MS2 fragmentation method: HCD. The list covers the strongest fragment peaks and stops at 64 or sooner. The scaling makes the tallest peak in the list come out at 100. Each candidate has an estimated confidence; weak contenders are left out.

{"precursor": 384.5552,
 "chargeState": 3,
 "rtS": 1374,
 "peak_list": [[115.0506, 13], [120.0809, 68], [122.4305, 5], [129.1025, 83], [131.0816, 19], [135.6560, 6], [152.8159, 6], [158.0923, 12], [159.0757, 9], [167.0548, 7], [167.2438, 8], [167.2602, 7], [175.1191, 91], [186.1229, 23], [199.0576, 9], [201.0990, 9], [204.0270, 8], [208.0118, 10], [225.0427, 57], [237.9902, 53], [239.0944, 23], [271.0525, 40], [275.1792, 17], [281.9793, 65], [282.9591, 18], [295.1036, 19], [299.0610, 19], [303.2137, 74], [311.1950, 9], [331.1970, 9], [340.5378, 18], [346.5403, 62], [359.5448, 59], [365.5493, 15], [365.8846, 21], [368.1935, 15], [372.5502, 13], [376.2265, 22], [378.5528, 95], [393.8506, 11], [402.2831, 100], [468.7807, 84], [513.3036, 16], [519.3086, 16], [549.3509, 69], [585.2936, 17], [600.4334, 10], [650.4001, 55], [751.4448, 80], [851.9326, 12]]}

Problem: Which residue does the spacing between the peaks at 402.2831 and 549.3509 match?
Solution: The gap equals 147.0678 and corresponds to phenylalanine (F), which has a residue mass of 147.0684.

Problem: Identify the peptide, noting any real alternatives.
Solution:
* GGTGKTTFVKR (almost certain)

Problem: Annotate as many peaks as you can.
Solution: b2 at 115.05; F immonium at 120.08; int(GT-CO) at 131.08; y1-NH3 at 158.09; int(GT) at 159.08; y1 at 175.12; int(GK) at 186.12; y4++ at 275.18; y2 at 303.21; int(KTT) at 331.20; y9+++ at 346.54; y10+++ at 365.55; y6++ at 376.23; prec-H2O+++ at 378.55; y3 at 402.28; y8++ at 468.78; y9++ at 519.31; y4 at 549.35; b7-H2O at 585.29; y5 at 650.40; y6 at 751.44